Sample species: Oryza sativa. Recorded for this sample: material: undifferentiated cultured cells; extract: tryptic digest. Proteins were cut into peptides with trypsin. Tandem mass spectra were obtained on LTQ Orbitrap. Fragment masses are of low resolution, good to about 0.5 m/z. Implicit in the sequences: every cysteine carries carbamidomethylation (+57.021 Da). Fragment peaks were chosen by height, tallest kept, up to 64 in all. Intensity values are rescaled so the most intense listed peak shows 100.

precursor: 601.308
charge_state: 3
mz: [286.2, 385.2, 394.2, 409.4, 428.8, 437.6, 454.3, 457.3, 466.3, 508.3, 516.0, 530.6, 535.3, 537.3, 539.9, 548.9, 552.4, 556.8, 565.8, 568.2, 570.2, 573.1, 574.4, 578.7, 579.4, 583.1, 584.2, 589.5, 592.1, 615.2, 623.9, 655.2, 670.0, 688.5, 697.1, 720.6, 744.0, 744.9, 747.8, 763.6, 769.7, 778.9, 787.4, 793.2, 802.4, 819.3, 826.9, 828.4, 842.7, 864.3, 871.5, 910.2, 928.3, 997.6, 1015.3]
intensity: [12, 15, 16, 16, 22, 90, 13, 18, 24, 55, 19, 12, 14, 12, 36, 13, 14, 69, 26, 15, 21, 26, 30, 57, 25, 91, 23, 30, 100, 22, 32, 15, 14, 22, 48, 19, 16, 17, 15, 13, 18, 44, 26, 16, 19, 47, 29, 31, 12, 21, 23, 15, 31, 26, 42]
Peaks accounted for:
437.6: b8++
508.3: y9++
697.1: b13++
778.9: b14++
1015.3: y9
623.9: b12++
928.3: y8
828.4: b15++
574.4: b11++
787.4: b7
466.3: b9++
871.5: y7
688.5: b6 or b13-H2O++
457.3: b9-H2O++
409.4: y3
394.2: b7++
655.2: y5
454.3: b4
286.2: b2
Top hit: ERPAFSVSGDTVFYVK
Reliability: very strong, 99%
Formula: C83H124N20O25; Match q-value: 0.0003; Precursor neutral mass: 1800.902 Da; Order not fixed by the main ion series: E1-R2, P3-A4, F5-V7, D10-T11